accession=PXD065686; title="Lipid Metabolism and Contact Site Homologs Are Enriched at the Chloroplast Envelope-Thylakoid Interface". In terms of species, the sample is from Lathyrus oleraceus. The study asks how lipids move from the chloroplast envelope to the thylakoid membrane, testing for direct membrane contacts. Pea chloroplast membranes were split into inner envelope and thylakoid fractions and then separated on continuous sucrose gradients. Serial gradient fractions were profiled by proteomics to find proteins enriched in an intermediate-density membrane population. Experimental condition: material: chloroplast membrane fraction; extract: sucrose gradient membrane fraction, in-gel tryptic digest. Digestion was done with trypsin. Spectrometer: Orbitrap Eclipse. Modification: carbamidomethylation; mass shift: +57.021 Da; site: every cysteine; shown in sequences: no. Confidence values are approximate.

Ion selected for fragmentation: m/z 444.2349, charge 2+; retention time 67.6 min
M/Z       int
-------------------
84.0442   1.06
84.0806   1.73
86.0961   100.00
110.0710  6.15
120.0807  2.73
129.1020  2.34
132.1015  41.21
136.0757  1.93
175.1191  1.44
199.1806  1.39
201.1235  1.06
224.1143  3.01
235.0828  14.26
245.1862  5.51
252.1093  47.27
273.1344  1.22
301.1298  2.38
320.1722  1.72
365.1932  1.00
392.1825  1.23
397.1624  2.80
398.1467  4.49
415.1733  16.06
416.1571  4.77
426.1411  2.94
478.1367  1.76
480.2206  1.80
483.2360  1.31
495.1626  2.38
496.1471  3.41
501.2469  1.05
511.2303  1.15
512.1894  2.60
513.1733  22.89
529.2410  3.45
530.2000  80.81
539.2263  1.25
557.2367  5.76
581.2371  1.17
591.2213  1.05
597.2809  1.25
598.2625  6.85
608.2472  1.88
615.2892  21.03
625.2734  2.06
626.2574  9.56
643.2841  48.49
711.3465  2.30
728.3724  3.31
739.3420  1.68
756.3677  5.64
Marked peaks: 132.1015 (y1+), 245.1862 (y2+), 252.1093 (b2+), 415.1733 (b3+), 530.2000 (b4+), 643.2841 (b5+), 756.3677 (b6+), 235.0828 (b2-NH3+), 397.1624 (b3-H2O+), 398.1467 (b3-NH3+), 512.1894 (b4-H2O+), 513.1733 (b4-NH3+), 625.2734 (b5-H2O+), 626.2574 (b5-NH3+), 739.3420 (b6-NH3+), 224.1143 (a2+), 615.2892 (a5+), 728.3724 (a6+), 273.1344 (internal HY-CO), 301.1298 (internal HY), 392.1825 (internal YDL), 416.1571 (internal HYD), 529.2410 (internal HYDL), 86.0961 (immonium L/I), 110.0710 (immonium H), 136.0757 (immonium Y)
Ranking:
  NHYDLLL: 99%
Formula: C41H62N10O12
Precursor mass error: +0.4 ppm
Matched intensity: 90%
Cleavages seen: 5 of 6
Neutral mass: 886.455 Da